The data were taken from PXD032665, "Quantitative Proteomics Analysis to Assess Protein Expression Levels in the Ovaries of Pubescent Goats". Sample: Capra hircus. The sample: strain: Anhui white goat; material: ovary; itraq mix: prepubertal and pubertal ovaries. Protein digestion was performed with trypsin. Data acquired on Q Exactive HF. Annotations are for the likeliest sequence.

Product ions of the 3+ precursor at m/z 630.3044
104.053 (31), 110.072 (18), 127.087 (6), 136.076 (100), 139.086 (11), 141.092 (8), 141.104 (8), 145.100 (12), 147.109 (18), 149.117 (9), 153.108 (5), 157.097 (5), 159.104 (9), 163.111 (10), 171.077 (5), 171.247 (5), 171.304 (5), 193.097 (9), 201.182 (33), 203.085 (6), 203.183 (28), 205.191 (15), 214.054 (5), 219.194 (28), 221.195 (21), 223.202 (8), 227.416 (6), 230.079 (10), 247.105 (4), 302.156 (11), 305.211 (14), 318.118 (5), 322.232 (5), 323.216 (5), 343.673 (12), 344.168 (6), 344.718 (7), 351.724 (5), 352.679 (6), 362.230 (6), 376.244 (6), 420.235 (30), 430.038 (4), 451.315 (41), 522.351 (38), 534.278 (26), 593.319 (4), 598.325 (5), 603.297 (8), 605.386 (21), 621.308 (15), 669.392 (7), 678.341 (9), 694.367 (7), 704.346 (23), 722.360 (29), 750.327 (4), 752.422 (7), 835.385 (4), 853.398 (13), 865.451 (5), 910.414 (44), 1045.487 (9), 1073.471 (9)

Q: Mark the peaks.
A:
451.315 → y1
522.351 → y2
669.392 → y3
420.235 → b1
534.278 → b2
621.308 → b3
722.360 → b4
853.398 → b5
910.414 → b6
1073.471 → b7
605.386 → y3-64
752.422 → y4-64
603.297 → b3-18
704.346 → b4-18
835.385 → b5-18
593.319 → a3
1045.487 → a7
104.053 → imm(M)
136.076 → imm(Y)
305.211 → intact tag

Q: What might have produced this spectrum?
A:
1. [iTRAQ8plex]-DNSTMGYM[Oxidation]M[Oxidation]AK[iTRAQ8plex] - confident

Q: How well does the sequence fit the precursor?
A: The calculated m/z equals 630.3069; accordingly, the error equals -4.0 ppm.

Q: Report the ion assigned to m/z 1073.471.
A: The ion b7 gives the peak at m/z 1073.471; it corresponds to the first 7 residues (DNSTMGY), charge 1+.

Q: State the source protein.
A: Histidine kinase/HSP90-like ATPase domain-containing protein (A0A8C2RN37), residues 653 to 663; the same sequence is also encoded elsewhere (other genes: 1).